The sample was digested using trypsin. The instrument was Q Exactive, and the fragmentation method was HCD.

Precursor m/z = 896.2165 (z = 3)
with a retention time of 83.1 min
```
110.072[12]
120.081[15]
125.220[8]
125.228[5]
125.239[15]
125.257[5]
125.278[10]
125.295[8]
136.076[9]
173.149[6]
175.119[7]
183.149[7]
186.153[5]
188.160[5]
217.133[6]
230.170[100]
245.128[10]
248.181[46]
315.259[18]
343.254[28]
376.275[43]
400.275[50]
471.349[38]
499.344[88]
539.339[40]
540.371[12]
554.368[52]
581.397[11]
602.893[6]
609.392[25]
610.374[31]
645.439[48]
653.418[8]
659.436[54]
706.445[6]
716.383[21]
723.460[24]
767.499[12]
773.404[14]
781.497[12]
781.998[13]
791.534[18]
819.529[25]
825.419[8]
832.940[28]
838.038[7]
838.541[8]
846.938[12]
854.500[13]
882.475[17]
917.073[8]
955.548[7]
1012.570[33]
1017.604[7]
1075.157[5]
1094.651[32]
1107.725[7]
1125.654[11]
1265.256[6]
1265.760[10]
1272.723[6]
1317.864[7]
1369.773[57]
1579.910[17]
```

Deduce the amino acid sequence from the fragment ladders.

The precursor is at m/z 896.2165, its charge is 3+, and its neutral mass is 2685.628 Da.

y series from the C-terminal end, starting value H2O + H+ (19.018):
y1 376.275: +357.257 = K(+229.16)
y2 539.339: +163.064 = Y
y3 610.374: +71.035 = A
y4 723.460: +113.086 = L/I
y5 854.500: +131.040 = M
y6 955.548: +101.048 = T
y7 1012.570: +57.022 = G
y8 1125.654: +113.084 = L/I
y9 1272.723: +147.069 = F
y10 1369.773: +97.050 = P
y12 1579.910: +210.137 = a gap consistent with L/I + P
What is left from the last y ion to MH+: 1106.72 = a stretch that the mass alone does not identify

b ions: N-terminus first, starting mass one proton (1.007):
b1 343.254: +342.247 = L/I with the terminal +229.16
b2 400.275: +57.021 = G
b3 499.344: +99.069 = V
b5 653.418: +154.074 = a gap consistent with G + P
b7 1107.725: +454.307 = a gap consistent with K(+229.16) + P
b9 1317.864: +210.139 = a gap consistent with L/I + P

That gives [TMT6plex]-LGV<154.074><454.307><210.139>PFLGTMLAYK[TMT6plex]; these steps do not settle the rest. Any L could be I.

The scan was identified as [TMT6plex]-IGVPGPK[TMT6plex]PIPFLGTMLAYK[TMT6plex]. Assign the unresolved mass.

154.074: PG, 154.074 by calculation
454.307: PK[TMT6plex], 454.311 by calculation
210.139: PI, 210.137 by calculation
Peptide mass: 2685.626 Da (calculated).

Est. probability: 0.99
Peak labels:
tag ion 230.17
b3 499.34
y10 1369.77
b9++ 659.44
b7++ 554.37
b2 400.28
y1 376.28
y2 539.34
a3 471.35
y7 1012.57
y16++ 1094.65
y3 610.37
b1 343.25
int. PGPK[TMT6plex] 609.39
int. PGPK[TMT6plex]PI 819.53
y4 723.46
a1 315.26
y12 1579.91
F immonium 120.08
y5 854.50
b11++ isotope 782.00
b11++ 781.50
y8 1125.65
int. PF 245.13
Y immonium 136.08
b5 653.42
b14++ 917.07
b12++ isotope 838.54
y6 955.55
b9 1317.86
b12++ 838.04
b7 1107.73
int. PF-CO 217.13
b8++ 602.89
y9 1272.72
int. PGPK[TMT6plex]P 706.45